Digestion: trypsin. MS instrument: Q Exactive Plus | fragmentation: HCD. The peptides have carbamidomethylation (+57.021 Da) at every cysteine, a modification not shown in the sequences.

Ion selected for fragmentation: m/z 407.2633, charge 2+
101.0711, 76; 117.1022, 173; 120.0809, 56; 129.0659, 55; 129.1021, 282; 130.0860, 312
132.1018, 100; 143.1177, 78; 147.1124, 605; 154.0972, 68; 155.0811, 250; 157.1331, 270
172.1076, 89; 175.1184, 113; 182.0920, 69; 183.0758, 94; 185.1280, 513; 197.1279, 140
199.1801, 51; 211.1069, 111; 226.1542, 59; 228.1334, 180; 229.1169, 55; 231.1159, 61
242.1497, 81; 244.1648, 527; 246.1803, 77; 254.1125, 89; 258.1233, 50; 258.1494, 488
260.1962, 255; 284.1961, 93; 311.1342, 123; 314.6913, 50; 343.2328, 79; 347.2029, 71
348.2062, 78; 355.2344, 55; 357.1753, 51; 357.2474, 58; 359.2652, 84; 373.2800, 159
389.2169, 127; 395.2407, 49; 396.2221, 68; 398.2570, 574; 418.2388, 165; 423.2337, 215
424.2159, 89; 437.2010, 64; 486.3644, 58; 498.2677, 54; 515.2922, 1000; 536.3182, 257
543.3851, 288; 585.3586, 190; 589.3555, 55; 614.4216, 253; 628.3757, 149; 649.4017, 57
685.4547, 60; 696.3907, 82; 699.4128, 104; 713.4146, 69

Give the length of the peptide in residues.
It contains 8 residues.

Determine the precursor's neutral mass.
It is 812.512 Da, since (m/z − 1.00728) × 2 gives that value.

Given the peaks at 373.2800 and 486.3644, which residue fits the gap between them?
The spacing comes out at 113.0844. That corresponds to leucine or isoleucine (L/I), residue mass 113.0841.

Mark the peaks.
  101.0711 a1
  129.1021 y1-H2O
  130.0860 y1-NH3
  147.1124 y1
  172.1076 a2
  182.0920 b2-H2O
  183.0758 b2-NH3
  242.1497 int. AGL
  254.1125 b3-NH3
  260.1962 y2
  284.1961 int. GLL
  311.1342 b4-NH3
  343.2328 y7(2+)
  355.2344 int. AGLL
  373.2800 y3
  398.2570 p-H2O(2+)
  423.2337 b5-H2O
  424.2159 b5-NH3
  486.3644 y4
  536.3182 b6-H2O
  543.3851 y5
  614.4216 y6
  649.4017 b7-H2O
  685.4547 y7

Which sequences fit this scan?
QAAGLLLK
Chance of being right: 0.99

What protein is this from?
Transportin-1 (AXG93_1487s1200, A0A176WNZ4), residues 66 to 73; the same sequence is also encoded elsewhere (other genes: 1).

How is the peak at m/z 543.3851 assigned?
m/z 543.3851 is assigned as y5, that is, the last 5 residues (GLLLK), charge 1+.

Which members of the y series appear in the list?
y1, y2, y3, y4, y5, y6 and y7.